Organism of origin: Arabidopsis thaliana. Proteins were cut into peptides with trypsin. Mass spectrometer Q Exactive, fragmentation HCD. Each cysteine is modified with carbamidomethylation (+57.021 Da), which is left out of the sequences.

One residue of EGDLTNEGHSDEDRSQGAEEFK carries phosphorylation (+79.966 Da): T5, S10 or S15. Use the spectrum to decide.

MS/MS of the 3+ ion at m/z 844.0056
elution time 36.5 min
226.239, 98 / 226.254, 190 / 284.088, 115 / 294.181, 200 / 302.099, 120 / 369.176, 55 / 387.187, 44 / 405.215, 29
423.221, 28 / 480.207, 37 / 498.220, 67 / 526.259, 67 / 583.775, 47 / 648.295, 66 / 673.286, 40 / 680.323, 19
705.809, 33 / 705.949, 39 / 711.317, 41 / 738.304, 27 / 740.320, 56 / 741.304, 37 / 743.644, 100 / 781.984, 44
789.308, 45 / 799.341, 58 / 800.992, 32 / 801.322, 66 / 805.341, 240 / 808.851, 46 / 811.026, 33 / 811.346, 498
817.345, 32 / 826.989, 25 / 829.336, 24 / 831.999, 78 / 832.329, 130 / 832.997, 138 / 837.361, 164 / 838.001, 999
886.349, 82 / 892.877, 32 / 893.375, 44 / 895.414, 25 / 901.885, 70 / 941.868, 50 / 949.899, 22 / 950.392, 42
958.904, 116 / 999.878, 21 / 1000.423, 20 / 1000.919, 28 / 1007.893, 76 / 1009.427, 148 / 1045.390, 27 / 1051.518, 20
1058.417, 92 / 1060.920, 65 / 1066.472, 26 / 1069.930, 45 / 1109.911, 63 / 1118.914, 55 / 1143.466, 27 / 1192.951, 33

A fit to y13++ at 789.308, y15++ at 886.349 and y17++ at 1007.893 is obtained with S10 and not with T5. Evidence: y9++ at 526.259, y10++ at 583.775 and y11++ at 648.295. Fits S10. Does not fit S15. The site turns out to be S10: EGDLTNEGHS(ph)DEDRSQGAEEFK.

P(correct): 99%
Peak assignments: 284.088 -> b3-H2O, 294.181 -> y2, 302.099 -> b3, 387.187 -> int GDLT, 405.215 -> y3-H2O, 423.221 -> y3, 498.220 -> b5-H2O, 526.259 -> y9++, 583.775 -> y10++, 648.295 -> y11++, 680.323 -> y6, 705.809 -> y12++, 740.320 -> y13-H3PO4++, 741.304 -> b7-H2O, 743.644 -> y19+++, 781.984 -> y20+++, 789.308 -> y13++, 800.992 -> y21+++, 801.322 -> y21+++ M+1, 808.851 -> y14-H3PO4++, 811.346 -> precursor-H3PO4+++, 837.361 -> y15-H3PO4++, 838.001 -> precursor-H2O+++, 886.349 -> y15++, 895.414 -> y8, 901.885 -> y16-H3PO4++, 941.868 -> y16-H2O++, 958.904 -> y17-H3PO4++, 1007.893 -> y17++, 1009.427 -> y18-H3PO4++, 1045.390 -> b19-H2O++, 1051.518 -> y9, 1058.417 -> y18++, 1069.930 -> b20-H3PO4++, 1109.911 -> b20-H2O++, 1118.914 -> b20++, 1143.466 -> b21-H3PO4++